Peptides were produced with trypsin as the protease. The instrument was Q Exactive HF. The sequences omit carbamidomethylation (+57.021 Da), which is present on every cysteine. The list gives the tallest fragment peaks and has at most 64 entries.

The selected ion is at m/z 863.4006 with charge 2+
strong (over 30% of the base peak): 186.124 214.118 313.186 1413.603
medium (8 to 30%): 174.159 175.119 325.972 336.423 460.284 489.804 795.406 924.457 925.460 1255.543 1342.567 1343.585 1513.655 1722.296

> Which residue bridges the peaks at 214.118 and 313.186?
The gap equals 99.068 and corresponds to valine (V), which has a residue mass of 99.068.

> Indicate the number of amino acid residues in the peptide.
16 residues.

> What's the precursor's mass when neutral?
With 1.00728 as the proton mass, (m/z − 1.00728) × 2 = 1724.787 Da.

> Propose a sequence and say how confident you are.
NVVASSDEEGYDVVSR
How sure: 0.99

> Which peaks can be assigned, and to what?
m/z 175.12: y1+
m/z 460.28: y4+
m/z 795.41: y7+
m/z 924.46: y8+
m/z 1255.54: y11+
m/z 1342.57: y12+
m/z 1413.60: y13+
m/z 214.12: b2+
m/z 313.19: b3+
m/z 186.12: a2+

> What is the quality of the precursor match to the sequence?
The mass error is +0.8 ppm, as the calculated m/z is 863.3999.

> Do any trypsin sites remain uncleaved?
There are none.